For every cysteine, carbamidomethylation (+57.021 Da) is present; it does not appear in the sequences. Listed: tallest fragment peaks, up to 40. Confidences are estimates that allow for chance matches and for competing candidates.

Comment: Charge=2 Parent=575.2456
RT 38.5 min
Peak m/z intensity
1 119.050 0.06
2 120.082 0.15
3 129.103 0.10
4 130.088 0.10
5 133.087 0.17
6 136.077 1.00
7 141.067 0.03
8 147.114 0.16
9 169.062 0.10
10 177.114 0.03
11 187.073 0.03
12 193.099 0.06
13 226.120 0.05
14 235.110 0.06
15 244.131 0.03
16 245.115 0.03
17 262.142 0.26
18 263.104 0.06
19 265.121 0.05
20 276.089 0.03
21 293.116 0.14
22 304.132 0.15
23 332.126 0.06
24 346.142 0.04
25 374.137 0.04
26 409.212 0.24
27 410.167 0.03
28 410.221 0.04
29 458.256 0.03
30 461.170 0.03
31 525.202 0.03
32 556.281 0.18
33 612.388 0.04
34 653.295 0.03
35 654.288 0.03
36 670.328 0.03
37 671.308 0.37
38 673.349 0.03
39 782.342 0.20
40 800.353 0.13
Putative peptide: EGYEN(deam)FFDK
Chance of being right: 99%
PTMs: deamidation on N5; Backbone bonds with an ion: 7 of 8; Protein's organism: Homo sapiens; Residues the ladder does not order: E1-G2
Fragment matches: 147.114 is y1 +K; 262.142 is y2 +D; 409.212 is y3 +F; 556.281 is y4 +F; 671.308 is y5 +N(deam); 800.353 is y6 +E; 187.073 is b2 +EG; 129.103 is y1-H2O; 130.088 is y1-NH3; 244.131 is y2-H2O; 245.115 is y2-NH3; 653.295 is y5-H2O; 654.288 is y5-NH3; 782.342 is y6-H2O; 169.062 is b2-H2O; 332.126 is b3-H2O; 461.170 is b4-H2O; 235.110 is int N(deam)F-CO; 263.104 is int N(deam)F; 265.121 is int YE-CO; 293.116 is int YE; 525.202 is int N(deam)FFD; 120.082 is immonium F; 136.077 is immonium Y

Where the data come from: Sample species: Homo sapiens. For digestion, trypsin was used. How were the ions fragmented? By HCD.